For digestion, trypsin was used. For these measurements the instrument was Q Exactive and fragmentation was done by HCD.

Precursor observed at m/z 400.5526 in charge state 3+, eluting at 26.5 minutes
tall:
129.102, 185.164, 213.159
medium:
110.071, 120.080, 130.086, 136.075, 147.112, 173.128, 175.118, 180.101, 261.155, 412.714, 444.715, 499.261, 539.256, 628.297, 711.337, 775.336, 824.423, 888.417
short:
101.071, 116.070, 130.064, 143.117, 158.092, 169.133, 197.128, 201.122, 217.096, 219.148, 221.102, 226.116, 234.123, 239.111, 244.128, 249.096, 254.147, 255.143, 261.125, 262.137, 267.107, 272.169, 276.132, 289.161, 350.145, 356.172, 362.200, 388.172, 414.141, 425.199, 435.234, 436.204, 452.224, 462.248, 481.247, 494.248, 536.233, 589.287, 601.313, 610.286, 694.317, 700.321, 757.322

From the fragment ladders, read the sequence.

Precursor record: m/z 400.5526 | charge 3+ | neutral mass 1198.636 Da.

y series, read from the C-terminus, beginning at water plus a proton (19.018):
y1 147.112: +128.094 = K
y2 261.155: +114.043 = N
y3 362.200: +101.045 = T
y4 499.261: +137.061 = H
y5 628.297: +129.036 = E
y6 775.336: +147.039 = M(+15.99)
y7 888.417: +113.081 = L/I
What remains between the final y ion and the whole peptide (MH+)? 311.23 = a stretch that the mass alone does not identify

Together the steps give [311.23 Da]LM[+15.9949]EHTNK, with each open stretch written as its mass. L stands for leucine or isoleucine, which have the same mass.

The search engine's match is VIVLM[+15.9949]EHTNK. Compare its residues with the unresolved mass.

VIV accounts for the 311.23 gap (calc. 311.221).
Peptide mass: 1198.638 Da (calculated).

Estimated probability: 99%
What each peak is: 185.164 (a2), 213.159 (b2), 129.102 (y1-H2O), 110.071 (Imm-H), 147.112 (y1), 130.086 (y1-NH3), 711.337 (y6-CH4SO), 444.715 (y7^2+), 775.336 (y6), 824.423 (y7-CH4SO), 412.714 (y7-CH4SO^2+), 499.261 (y4), 628.297 (y5), 261.155 (y2), 888.417 (y7), 362.200 (y3), 388.172 (y6^2+), 494.248 (y8^2+), 462.248 (y8-CH4SO^2+), 239.111 (int. HT), 610.286 (y5-H2O), 481.247 (y4-H2O), 267.107 (int. EH), 356.172 (y6-CH4SO^2+), 757.322 (y6-H2O), 221.102 (int. HT-H2O), 249.096 (int. EH-H2O), 261.125 (int. LM[+15.9949]), 414.141 (int. M[+15.9949]EH), 244.128 (y2-NH3), 436.204 (y7-NH3^2+)